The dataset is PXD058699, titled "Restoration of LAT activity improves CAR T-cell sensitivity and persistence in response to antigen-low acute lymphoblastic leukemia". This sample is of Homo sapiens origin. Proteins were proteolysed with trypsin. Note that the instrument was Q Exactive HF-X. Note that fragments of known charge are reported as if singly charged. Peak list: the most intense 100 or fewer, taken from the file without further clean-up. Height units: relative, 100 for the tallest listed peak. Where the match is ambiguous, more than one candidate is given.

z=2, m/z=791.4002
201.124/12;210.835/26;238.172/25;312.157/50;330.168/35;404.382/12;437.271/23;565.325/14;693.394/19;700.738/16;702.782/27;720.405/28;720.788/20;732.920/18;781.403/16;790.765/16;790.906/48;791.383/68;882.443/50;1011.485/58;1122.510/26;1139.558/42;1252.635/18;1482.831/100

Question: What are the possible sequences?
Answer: LSELQETSEQAQSK[Label:2H(4)] (0.99)

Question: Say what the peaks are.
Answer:
| m/z | ion |
|---|---|
| 201.124 | b2 |
| 238.172 | y2 |
| 312.157 | b3-18 |
| 330.168 | b3 |
| 437.271 | y4 |
| 565.325 | y5 |
| 781.403 | y7 |
| 882.443 | y8 |
| 1011.485 | y9 |
| 1122.510 | y10-17 |
| 1139.558 | y10 |
| 1252.635 | y11 |

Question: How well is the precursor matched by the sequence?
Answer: We calculate m/z 791.3989, so the error is +1.7 ppm.

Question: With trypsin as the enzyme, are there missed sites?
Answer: None were missed.

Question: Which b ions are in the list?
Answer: b2 and b3.

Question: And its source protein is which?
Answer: FK506-binding protein 15 (FKBP15, Q5T1M5), residues 694 to 707.